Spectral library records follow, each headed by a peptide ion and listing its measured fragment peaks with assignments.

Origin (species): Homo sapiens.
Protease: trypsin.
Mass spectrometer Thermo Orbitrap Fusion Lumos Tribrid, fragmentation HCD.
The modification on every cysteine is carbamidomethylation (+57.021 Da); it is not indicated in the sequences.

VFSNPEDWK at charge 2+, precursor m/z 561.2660
84.044 (10)(immonium E-H2O)  84.081 (15)(immonium K-NH3)  86.096 (48)  89.360 (4)  95.164 (4)  101.071 (5)
103.610 (4)  109.142 (4)  110.071 (19)  110.078 (4)  120.080 (100)(immonium F)  129.102 (18)(y1-H2O)
130.086 (13)(y1-NH3)  133.061 (4)  136.075 (12)  136.335 (4)  141.102 (8)  147.113 (17)(y1)
150.185 (3)  159.092 (7)(immonium W)  169.097 (8)  173.092 (5)  175.119 (11)  178.286 (10)
186.087 (8)  186.123 (7)  201.123 (7)  202.081 (4)(internal SN)  215.138 (7)  217.133 (15)
219.149 (42)(a2)  243.132 (6)  245.125 (7)  247.144 (11)(b2)  260.199 (4)  283.139 (14)
319.172 (6)  333.192 (26)(y2)  342.129 (33)(internal PED)  397.210 (5)  414.235 (16)  430.211 (11)(b4-H2O)
440.265 (4)  448.219 (13)(b4)  479.263 (5)  500.212 (8)  525.331 (7)  528.207 (5)(internal PEDW)
577.258 (4)(y4)  605.342 (4)  605.976 (5)  674.314 (31)(b6)  686.928 (4)  875.389 (15)(y7)
Certainty: 99%

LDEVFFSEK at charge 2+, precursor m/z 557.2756
84.044 (3)(immonium E-H2O)  84.080 (7)(immonium K-NH3)  85.365 (2)  85.397 (3)  86.091 (4)  86.096 (65)(immonium L/I)
93.932 (2)  102.055 (3)(immonium E)  103.825 (3)  110.071 (12)  116.070 (3)  120.070 (3)
120.080 (100)(immonium F)  129.102 (5)(y1-H2O)  130.086 (5)(y1-NH3)  130.705 (2)  136.075 (43)  147.112 (10)(y1)
155.070 (3)  178.053 (7)  178.271 (10)  178.291 (5)  183.113 (11)  185.164 (9)
195.087 (4)  199.108 (5)  201.123 (17)(a2)  213.158 (6)  217.080 (3)  229.117 (18)(b2)
245.076 (6)  249.159 (38)  251.102 (12)  263.105 (15)  267.149 (42)  277.154 (25)
295.144 (15)  298.137 (3)  310.151 (3)  344.145 (7)(internal DEV)  358.161 (4)(b3)  363.187 (14)(y3)
376.186 (3)(internal EVF)  382.177 (4)(internal FFS)  383.168 (5)  390.237 (3)  410.169 (4)  411.164 (4)
439.266 (3)  482.236 (7)  510.246 (15)(y4)  526.226 (6)  581.303 (8)  609.298 (5)
625.296 (8)  656.291 (3)  657.322 (12)(y5)  694.386 (6)  722.381 (5)  724.360 (6)
836.456 (3)  837.460 (3)  885.436 (4)(y7)  1000.444 (4)(y8)
Certainty: 99%